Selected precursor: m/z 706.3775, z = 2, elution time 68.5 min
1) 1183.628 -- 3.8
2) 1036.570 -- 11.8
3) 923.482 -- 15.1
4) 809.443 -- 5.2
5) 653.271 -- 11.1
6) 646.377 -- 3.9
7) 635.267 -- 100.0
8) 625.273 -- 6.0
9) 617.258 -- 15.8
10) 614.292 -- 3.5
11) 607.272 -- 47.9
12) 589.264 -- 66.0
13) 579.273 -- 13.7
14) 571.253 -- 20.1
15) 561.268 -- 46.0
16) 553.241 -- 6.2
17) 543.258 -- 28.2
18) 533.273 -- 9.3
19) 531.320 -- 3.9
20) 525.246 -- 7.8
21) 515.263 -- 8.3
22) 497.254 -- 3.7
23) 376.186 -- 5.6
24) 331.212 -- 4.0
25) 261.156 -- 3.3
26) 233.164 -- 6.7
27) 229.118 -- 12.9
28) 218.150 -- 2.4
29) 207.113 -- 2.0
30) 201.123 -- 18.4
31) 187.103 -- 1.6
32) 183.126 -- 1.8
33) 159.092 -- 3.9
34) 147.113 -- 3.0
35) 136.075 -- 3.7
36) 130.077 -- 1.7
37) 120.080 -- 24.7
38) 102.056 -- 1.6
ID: DLFLNYDSLLAK
Probability: 0.99
Runners-up: nothing close
Modified residues: none
Formula: C66H102N14O20
Theoretical neutral mass: 1410.7395 Da
Explained intensity: 21%
Bond coverage: 7 of 11
Matched peaks:
1) 1183.628 -- 3.8 y10
2) 1036.570 -- 11.8 y9
3) 923.482 -- 15.1 y8
4) 809.443 -- 5.2 y7
5) 653.271 -- 11.1 ?
6) 646.377 -- 3.9 y6
7) 635.267 -- 100.0 ?
8) 625.273 -- 6.0 ?
9) 617.258 -- 15.8 ?
10) 614.292 -- 3.5 ?
11) 607.272 -- 47.9 ?
12) 589.264 -- 66.0 ?
13) 579.273 -- 13.7 ?
14) 571.253 -- 20.1 ?
15) 561.268 -- 46.0 ?
16) 553.241 -- 6.2 ?
17) 543.258 -- 28.2 ?
18) 533.273 -- 9.3 ?
19) 531.320 -- 3.9 ?
20) 525.246 -- 7.8 ?
21) 515.263 -- 8.3 ?
22) 497.254 -- 3.7 ?
23) 376.186 -- 5.6 b3
24) 331.212 -- 4.0 ?
25) 261.156 -- 3.3 ?
26) 233.164 -- 6.7 ?
27) 229.118 -- 12.9 b2
28) 218.150 -- 2.4 y2
29) 207.113 -- 2.0 ?
30) 201.123 -- 18.4 a2
31) 187.103 -- 1.6 ?
32) 183.126 -- 1.8 ?
33) 159.092 -- 3.9 ?
34) 147.113 -- 3.0 y1
35) 136.075 -- 3.7 immonium Y
36) 130.077 -- 1.7 ?
37) 120.080 -- 24.7 immonium F
38) 102.056 -- 1.6 ?

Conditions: Protease used: trypsin.